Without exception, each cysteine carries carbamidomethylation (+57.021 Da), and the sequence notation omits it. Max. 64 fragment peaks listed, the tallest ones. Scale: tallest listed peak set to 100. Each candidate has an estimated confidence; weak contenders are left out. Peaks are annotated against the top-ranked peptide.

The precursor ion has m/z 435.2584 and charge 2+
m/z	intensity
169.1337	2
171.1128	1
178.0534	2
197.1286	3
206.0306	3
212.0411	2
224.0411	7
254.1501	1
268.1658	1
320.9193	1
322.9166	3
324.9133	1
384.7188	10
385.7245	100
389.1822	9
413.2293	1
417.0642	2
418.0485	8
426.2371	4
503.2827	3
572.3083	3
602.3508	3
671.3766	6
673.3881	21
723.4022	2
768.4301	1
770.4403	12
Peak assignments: a(2) at 169.1337 | internal AV at 171.1128 | b(2) at 197.1286 | b(3) at 268.1658 | y(7)²⁺ at 385.7245 | y(4) at 503.2827 | y(5) at 602.3508 | y(6) at 673.3881 | b(7) at 723.4022 | y(7) at 770.4403
First choice: VPAVNIEK (0.99)
Mass error: +0.5 ppm; Bonds covered: 5 of 7; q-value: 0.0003

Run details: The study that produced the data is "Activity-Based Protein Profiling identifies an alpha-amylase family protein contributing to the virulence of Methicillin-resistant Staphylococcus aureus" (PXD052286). The origin of the sample is Staphylococcus aureus. Sample conditions: strain: USA300 JE2; material: cells; medium: tryptic soy agar with 100 mM MgCl2; time: 24 h growth; extract: streptavidin enrichment of probe-labelled proteins. The digesting enzyme was trypsin. Acquisition: CID on LTQ Orbitrap.